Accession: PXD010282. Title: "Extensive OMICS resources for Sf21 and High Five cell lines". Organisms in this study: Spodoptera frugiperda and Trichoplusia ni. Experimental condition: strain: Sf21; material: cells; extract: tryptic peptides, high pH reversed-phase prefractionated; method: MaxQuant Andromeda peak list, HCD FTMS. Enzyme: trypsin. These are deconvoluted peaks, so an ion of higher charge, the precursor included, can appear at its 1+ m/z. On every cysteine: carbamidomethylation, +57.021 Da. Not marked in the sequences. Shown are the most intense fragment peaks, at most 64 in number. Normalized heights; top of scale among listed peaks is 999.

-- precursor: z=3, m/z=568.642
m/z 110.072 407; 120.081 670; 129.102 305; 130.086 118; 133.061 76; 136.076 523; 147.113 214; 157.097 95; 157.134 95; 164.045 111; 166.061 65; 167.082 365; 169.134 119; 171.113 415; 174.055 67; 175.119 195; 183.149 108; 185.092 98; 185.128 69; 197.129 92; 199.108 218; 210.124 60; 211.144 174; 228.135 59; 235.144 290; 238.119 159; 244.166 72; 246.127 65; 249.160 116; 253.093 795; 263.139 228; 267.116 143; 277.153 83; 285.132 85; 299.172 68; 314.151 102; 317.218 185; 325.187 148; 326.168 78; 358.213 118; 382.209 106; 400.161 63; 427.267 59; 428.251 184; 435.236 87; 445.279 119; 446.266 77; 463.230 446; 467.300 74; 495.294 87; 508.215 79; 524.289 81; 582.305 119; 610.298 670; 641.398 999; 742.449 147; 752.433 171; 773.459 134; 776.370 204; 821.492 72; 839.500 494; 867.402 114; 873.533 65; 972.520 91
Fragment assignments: 147.113 -> y1, 317.218 -> y3, 445.279 -> y4, 641.398 -> y6, 742.449 -> y7, 839.500 -> y8, 253.093 -> b2, 463.230 -> b4, 610.298 -> b5, 129.102 -> y1-H2O, 130.086 -> y1-NH3, 427.267 -> y4-H2O, 428.251 -> y4-NH3, 821.492 -> y8-H2O, 776.370 -> b7-H2O, 435.236 -> a4, 582.305 -> a5, 157.097 -> int. PS-CO, 167.082 -> int. PS-H2O, 169.134 -> int. PV-CO, 171.113 -> int. GL, 183.149 -> int. PI-CO, 185.092 -> int. PS, 197.129 -> int. PV, 199.108 -> int. PT, 211.144 -> int. PI, 228.135 -> int. VQ, 299.172 -> int. QGL, 325.187 -> int. PVQ, 358.213 -> int. PIF, 382.209 -> int. PVQG, 495.294 -> int. PVQGL, 110.072 -> immonium H, 120.081 -> immonium F
Candidate: HDPIFPSAPTPVQGLK
Confidence: almost certain
Other candidates: nothing close
Modified residues: none
Elemental formula: C79H122N20O22
Calculated monoisotopic mass: 1702.9043 Da
Bond coverage: 9 of 15
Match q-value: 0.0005
Protein match: Uncharacterized protein DDB_G0283357 isoform X1 (LOC118280276, A0A9R0E345)